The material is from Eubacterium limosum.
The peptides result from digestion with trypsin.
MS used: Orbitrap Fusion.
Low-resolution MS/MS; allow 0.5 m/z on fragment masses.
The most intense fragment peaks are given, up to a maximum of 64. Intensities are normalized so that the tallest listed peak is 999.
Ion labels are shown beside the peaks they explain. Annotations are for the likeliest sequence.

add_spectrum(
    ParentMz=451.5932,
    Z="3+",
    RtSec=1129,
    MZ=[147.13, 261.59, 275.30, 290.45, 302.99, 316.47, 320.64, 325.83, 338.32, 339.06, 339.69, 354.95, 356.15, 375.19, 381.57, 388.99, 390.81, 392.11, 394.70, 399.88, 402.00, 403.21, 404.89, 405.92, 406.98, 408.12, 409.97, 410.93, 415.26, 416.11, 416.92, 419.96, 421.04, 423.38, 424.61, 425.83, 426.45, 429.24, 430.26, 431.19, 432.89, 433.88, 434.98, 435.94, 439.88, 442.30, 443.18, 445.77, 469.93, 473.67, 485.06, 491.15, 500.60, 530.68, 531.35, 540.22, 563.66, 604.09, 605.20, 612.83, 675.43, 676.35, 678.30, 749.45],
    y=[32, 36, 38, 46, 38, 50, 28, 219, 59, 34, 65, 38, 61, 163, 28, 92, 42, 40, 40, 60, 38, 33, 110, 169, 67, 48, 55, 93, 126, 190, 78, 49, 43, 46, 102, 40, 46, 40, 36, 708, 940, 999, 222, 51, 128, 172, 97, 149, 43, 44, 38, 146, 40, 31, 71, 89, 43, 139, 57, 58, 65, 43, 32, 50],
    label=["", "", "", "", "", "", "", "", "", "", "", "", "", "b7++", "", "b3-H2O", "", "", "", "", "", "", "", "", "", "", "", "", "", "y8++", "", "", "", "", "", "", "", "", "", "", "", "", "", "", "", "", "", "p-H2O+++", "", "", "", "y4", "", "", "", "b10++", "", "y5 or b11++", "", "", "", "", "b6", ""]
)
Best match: RLHDGVAISEKK, confident, 99%
Formula: C58H101N19O18; Monoisotopic mass: 1351.7572 Da; Precursor mass error: +0.4 ppm; Matched intensity: 14%; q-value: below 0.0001; Order not shown by the fragments: R1-D4, G5-V6, S9-E10